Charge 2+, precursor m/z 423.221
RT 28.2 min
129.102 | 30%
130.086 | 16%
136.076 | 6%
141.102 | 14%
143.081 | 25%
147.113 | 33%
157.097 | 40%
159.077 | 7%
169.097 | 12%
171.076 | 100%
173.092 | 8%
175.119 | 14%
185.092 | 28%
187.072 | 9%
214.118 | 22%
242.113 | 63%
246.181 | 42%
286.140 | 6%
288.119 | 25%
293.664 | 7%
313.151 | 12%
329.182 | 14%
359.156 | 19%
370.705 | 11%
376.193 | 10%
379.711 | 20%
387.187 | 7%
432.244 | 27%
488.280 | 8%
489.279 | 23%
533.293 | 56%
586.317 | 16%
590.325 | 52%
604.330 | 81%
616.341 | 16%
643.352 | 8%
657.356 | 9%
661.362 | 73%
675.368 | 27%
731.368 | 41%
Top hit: (fo)-AAAATGEVK
ID confidence: 0.90
Mods: formylation on the N-terminus; Elemental formula: C35H60N10O14; Intensity explained: 64%; Residues the ladder does not order: A1-A2, G6-E7
Peak assignments: 147.113 y(1), 246.181 y(2), 432.244 y(4), 533.293 y(5), 604.330 y(6), 675.368 y(7), 171.076 b(2), 242.113 b(3), 313.151 b(4), 129.102 y(1)-H2O, 130.086 y(1)-NH3, 586.317 y(6)-H2O, 293.664 y(6)-H2O^2+, 657.356 y(7)-H2O, 329.182 y(7)-H2O^2+, 143.081 a(2), 214.118 a(3), 159.077 internal-TG, 173.092 internal-AT, 187.072 internal-GE, 286.140 internal-GEV, 288.119 internal-TGE, 359.156 internal-ATGE, 387.187 internal-TGEV

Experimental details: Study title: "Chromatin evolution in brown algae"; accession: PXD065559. The study surveys histone post-translational modifications across brown algae and an outgroup to trace chromatin evolution. Histones from fertile gametophytes of several species were profiled by mass spectrometry to identify modifications, alongside ChIP-seq and RNA-seq. Sample details: organism: Undaria pinnatifida; medium: Provasoli enriched seawater; extract: acid-extracted histones, in-gel trypsin digest; method: Orbitrap Astral, data-dependent acquisition. Peptides were produced with trypsin as the protease. Fragmentation | HCD.